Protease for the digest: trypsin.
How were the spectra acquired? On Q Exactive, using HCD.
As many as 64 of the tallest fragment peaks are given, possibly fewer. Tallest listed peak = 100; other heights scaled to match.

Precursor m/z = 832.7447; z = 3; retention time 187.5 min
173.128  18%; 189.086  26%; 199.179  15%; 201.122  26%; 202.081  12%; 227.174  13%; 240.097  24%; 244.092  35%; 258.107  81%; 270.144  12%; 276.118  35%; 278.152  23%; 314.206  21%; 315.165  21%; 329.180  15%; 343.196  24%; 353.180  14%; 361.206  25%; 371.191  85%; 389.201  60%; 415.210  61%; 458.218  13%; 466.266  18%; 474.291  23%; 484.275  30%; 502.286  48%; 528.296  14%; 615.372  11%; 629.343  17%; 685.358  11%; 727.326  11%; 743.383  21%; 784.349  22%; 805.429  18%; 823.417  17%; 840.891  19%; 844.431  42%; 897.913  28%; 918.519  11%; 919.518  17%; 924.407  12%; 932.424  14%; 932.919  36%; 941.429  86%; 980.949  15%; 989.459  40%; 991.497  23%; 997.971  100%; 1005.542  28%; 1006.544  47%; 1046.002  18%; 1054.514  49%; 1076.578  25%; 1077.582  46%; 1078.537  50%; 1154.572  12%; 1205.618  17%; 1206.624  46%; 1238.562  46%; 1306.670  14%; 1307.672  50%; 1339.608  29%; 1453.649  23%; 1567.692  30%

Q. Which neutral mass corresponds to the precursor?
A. With 1.00728 as the proton mass, (m/z − 1.00728) × 3 = 2495.212 Da.

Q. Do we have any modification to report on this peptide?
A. Yes, it has carbamidomethylation on C13.

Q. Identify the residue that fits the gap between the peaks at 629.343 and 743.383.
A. Delta = 114.040; match: asparagine (N) (residue mass 114.043).

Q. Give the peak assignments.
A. 278.152 (y2 +MK), 415.210 (y3 +H), 528.296 (y4 +I), 629.343 (y5 +T), 743.383 (y6 +N), 844.431 (y7 +T), 991.497 (y8 +F), 1078.537 (y9 +S), 1238.562 (y10 +C[+57.0215]), 1339.608 (y11 +T), 1453.649 (y12 +N), 727.326 (y12^2+), 1567.692 (y13 +N), 784.349 (y13^2+), 840.891 (y14^2+ +L), 897.913 (y15^2+ +N), 941.429 (y16^2+ +S), 997.971 (y17^2+ +I), 1054.514 (y18^2+ +I), 1154.572 (y20^2+ +SL), 189.086 (b2 +TS), 276.118 (b3 +S), 389.201 (b4 +L), 502.286 (b5 +I), 615.372 (b6 +I), 932.424 (y16-H2O^2+), 932.919 (y16-NH3^2+), 989.459 (y17-NH3^2+), 1046.002 (y18-NH3^2+), 258.107 (b3-H2O), 371.191 (b4-H2O), 484.275 (b5-H2O), 361.206 (a4), 474.291 (a5), 173.128 (internal SL-CO), 199.179 (internal LI-CO), 201.122 (internal SL), 202.081 (internal SN), 227.174 (internal LI), 314.206 (internal SLI), 315.165 (internal ISN), 329.180 (internal NTI)

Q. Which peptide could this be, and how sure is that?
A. {"TSSLIISNLNNTC[+57.0215]SFTNTIHMK": 0.99}

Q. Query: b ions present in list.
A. b2, b3, b4, b5 and b6.

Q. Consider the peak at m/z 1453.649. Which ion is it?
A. At m/z 1453.649: y12, corresponding to the last 12 residues (NTCSFTNTIHMK), charge 1+.

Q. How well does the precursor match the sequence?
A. Against the calculated m/z of 832.7456, the error is -1.0 ppm.